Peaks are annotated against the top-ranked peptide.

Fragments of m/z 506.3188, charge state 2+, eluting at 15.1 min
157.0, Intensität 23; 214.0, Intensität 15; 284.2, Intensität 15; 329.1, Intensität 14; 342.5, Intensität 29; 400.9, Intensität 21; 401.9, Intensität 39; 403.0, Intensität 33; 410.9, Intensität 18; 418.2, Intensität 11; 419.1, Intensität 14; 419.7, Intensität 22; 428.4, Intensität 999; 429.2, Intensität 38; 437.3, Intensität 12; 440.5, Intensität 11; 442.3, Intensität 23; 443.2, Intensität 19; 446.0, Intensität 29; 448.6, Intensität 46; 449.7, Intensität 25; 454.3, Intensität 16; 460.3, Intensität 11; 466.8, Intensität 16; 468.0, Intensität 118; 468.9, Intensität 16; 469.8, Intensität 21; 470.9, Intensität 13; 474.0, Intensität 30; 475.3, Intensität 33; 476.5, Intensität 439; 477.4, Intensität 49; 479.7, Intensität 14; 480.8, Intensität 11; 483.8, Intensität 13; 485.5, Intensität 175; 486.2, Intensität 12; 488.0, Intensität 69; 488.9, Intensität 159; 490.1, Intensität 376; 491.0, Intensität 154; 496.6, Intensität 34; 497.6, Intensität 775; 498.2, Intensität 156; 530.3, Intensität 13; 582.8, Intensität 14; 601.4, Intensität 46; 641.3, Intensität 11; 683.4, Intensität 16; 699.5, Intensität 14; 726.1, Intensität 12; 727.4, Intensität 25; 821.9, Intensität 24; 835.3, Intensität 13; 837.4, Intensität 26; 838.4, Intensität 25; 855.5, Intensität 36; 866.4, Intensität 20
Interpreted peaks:
ion	m/z
y4	485.5
y7	855.5
y7(2+)	428.4
y1-H2O	157.0
precursor-H2O(2+)	497.6
precursor-NH3(2+)	498.2
Ranking:
#1 REKLRPGR, 0.90
Modified residues: none | Formula: C42H78N18O11 | Calculated monoisotopic mass: 1010.6097 Da | Mass error: +13.1 ppm | Matched intensity: 49% | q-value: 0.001

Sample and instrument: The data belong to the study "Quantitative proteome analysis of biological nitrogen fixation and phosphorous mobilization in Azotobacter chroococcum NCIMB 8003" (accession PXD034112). Sample details: organism: Azotobacter chroococcum; strain: NCIMB 8003; material: cells. Peptides were generated by digestion with trypsin. Instrument: Orbitrap Fusion, CID. Fragment tolerance: 0.5 m/z.